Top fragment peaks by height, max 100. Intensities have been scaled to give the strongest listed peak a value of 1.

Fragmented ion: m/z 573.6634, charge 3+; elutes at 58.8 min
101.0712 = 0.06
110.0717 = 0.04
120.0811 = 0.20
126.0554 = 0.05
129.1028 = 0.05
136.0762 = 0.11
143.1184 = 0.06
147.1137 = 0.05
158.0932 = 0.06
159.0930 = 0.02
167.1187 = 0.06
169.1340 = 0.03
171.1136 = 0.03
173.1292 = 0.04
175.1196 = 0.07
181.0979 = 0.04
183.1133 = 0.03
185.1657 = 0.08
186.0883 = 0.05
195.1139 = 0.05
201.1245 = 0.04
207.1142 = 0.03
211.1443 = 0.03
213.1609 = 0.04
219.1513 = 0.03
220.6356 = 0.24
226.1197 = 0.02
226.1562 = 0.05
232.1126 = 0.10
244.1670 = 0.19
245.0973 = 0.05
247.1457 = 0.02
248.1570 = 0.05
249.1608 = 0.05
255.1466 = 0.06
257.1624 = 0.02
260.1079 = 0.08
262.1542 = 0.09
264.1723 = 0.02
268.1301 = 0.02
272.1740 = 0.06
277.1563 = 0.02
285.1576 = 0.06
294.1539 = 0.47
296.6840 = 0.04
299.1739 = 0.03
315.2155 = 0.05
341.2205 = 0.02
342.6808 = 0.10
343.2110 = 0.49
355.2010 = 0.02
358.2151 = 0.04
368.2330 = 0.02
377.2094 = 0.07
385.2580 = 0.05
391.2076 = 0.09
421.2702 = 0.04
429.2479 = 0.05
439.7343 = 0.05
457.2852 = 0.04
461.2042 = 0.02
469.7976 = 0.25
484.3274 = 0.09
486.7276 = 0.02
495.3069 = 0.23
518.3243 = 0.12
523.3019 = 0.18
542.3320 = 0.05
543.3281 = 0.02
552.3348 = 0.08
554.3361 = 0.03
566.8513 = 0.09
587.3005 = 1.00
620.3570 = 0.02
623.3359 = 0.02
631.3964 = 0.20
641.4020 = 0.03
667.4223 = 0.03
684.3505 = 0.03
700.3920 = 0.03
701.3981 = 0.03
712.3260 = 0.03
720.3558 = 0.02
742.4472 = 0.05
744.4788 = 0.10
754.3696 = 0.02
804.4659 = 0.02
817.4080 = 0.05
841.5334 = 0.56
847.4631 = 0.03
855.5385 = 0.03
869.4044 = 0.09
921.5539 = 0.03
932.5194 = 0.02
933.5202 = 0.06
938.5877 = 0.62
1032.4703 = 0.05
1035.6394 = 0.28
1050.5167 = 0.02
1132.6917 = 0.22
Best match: RSVPM(+15.99)PPPPLFVLPR (0.99)
Theoretical neutral mass: 1717.9702 Da; Share of listed intensity explained: 70%; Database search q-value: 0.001; Protein's organism: Zalophus californianus; Peptide ends: one end was not made by the enzyme; Order not shown by the fragments: R1-V3
What each peak is: [(587.3005, "b5"), (938.5877, "y8"), (841.5334, "y7"), (343.2110, "b3"), (294.1539, "b5^2+"), (1035.6394, "y9"), (469.7976, "y8^2+"), (220.6356, "b4^2+"), (1132.6917, "y10"), (631.3964, "y5"), (120.0811, "imm. F"), (523.3019, "b5-64"), (518.3243, "y9^2+"), (342.6808, "b6^2+"), (744.4788, "y6"), (566.8513, "y10^2+"), (484.3274, "y4"), (391.2076, "b7^2+"), (552.3348, "precursor-64^3+"), (185.1657, "internal-VL-28"), (175.1196, "y1"), (167.1187, "internal-PP-28"), (255.1466, "y2-17"), (272.1740, "y2"), (158.0932, "y1-17"), (385.2580, "y3"), (315.2155, "a3"), (439.7343, "b8^2+"), (245.0973, "internal-PM(+15.99)"), (195.1139, "internal-PP"), (213.1609, "internal-VL"), (421.2702, "y7^2+"), (358.2151, "internal-PLF"), (457.2852, "internal-PLFV"), (667.4223, "internal-PPLFVL"), (219.1513, "internal-FV-28"), (921.5539, "y8-17"), (211.1443, "internal-PL"), (554.3361, "internal-PPLFV"), (684.3505, "b6"), (247.1457, "internal-FV"), (620.3570, "b6-64"), (368.2330, "y3-17")]

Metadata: The sample was sourced from Zalophus californianus. Conditions of this sample: material: plasma, undepleted. Protease used: trypsin. Instrument for these spectra: Orbitrap Fusion Lumos.